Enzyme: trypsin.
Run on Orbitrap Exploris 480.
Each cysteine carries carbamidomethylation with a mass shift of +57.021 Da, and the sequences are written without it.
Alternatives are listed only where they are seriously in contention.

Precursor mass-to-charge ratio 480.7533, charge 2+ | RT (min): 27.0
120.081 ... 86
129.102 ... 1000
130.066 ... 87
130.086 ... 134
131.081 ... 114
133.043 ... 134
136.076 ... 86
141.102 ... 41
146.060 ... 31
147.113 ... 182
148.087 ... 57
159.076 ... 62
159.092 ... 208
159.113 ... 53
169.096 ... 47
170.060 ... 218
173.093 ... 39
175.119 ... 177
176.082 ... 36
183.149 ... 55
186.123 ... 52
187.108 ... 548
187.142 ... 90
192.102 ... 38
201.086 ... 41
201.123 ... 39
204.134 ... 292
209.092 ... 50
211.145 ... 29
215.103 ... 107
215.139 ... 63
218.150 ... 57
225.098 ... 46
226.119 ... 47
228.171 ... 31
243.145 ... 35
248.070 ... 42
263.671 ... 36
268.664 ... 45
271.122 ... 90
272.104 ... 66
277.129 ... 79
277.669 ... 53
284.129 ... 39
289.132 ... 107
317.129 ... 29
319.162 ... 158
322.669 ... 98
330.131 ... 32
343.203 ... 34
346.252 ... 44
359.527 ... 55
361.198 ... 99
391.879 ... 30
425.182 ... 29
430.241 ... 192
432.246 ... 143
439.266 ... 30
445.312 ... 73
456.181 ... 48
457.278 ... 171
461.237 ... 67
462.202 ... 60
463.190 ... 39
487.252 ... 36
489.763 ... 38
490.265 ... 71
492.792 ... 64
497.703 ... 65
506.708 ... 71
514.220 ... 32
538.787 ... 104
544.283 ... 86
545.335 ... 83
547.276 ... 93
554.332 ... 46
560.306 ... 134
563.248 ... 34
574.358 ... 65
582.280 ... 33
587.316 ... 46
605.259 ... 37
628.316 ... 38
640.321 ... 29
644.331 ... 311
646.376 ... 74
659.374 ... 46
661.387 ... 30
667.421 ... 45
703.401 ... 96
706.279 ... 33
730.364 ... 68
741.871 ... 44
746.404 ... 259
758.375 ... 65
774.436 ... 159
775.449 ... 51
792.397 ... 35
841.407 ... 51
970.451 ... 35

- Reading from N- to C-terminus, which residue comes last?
  Lysine (K).

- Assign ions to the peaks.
  y(1) +K 147.113 | y(2) +A 218.150 | y(4) +DQ 461.237 | y(5) +V 560.306 | y(6) +V 659.374 | y(7) +S 746.404 | b(2) +DV 215.103 | y(1)-H2O 129.102 | y(1)-NH3 130.086 | y(2)-NH3 201.123 | a(2) 187.108

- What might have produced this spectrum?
  DVSVVDQAK
Certainty: 99%
Probable second peptide in the scan: NKITPLAEEVKAK (3+), giving b(2) 243.145 | y(4) 445.312 | b(4) 457.278 | b(5) 554.332 | y(5) 574.358 | y(6) 703.401 | y(7) 774.436